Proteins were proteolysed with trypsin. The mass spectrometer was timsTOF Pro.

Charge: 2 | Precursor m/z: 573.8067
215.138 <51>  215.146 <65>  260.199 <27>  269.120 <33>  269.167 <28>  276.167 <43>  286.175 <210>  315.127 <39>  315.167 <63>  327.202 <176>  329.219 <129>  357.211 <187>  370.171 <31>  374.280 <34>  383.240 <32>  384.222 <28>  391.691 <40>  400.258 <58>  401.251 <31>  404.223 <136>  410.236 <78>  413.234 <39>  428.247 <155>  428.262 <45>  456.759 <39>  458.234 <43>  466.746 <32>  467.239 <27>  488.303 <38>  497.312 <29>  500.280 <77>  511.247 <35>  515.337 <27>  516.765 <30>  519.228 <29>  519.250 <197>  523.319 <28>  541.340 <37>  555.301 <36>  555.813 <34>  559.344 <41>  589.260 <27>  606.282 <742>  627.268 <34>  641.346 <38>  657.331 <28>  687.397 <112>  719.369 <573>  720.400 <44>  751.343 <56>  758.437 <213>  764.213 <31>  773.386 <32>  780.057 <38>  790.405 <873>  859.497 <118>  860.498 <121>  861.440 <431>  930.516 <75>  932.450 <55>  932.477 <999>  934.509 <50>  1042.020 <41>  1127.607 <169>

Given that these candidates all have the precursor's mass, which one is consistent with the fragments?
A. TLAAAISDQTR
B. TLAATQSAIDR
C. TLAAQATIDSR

Final answer: A, TLAAAISDQTR.

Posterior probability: 99%
Explained peaks:
932.477: y9
790.405: y7
606.282: y5
719.369: y6
861.440: y8
286.175: b3
519.250: y4
357.211: b4
327.202: internal-LAAA
428.247: b5
404.223: y3
329.219: a4
410.236: b5-H2O
215.138: b2
276.167: y2
458.234: y9-NH3++
541.340: b6
466.746: y9++
773.386: y7-NH3
523.319: b6-H2O
589.260: y5-NH3